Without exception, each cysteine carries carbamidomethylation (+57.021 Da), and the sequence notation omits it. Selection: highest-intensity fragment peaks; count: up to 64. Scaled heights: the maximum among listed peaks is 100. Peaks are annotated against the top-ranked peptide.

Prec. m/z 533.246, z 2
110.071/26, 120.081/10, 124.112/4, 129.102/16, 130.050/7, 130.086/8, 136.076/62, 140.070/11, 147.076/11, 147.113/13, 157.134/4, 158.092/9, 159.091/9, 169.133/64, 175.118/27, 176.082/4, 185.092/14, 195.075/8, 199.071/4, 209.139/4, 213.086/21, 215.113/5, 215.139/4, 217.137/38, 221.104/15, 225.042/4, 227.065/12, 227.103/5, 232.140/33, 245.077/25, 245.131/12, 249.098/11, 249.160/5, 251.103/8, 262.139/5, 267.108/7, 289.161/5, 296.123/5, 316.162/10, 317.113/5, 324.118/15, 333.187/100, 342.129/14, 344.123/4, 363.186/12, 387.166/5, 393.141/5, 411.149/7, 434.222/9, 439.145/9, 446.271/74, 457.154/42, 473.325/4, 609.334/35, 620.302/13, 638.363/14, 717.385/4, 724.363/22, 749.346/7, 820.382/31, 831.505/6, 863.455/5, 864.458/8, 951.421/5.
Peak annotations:
y_1 175.118
y_2 232.140
y_3 333.187
y_4 446.271
y_5 609.334
y_6 724.363
b_2 213.086
b_3 342.129
b_4 457.154
y_1-NH3 158.092
y_2-NH3 215.113
y_3-NH3 316.162
b_2-H2O 195.075
b_3-H2O 324.118
b_4-H2O 439.145
a_2 185.092
int IT 215.139
int ED-H2O 227.065
int ED 245.077
imm. Y 136.076
First choice: [Gln->pyro-Glu]-QTEDYITGR
Posterior probability: 99%
Could also be: none
PTMs: cyclisation to pyroglutamate on the N-terminus; Chemical formula: C45H68N12O18; Calculated mass: 1064.4775 Da; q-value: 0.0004; Observed mass: 1064.477 Da; Residues the ladder does not order: Q1-T2

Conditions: Protease for the digest: trypsin. For these measurements the instrument was Q Exactive and fragmentation was done by HCD.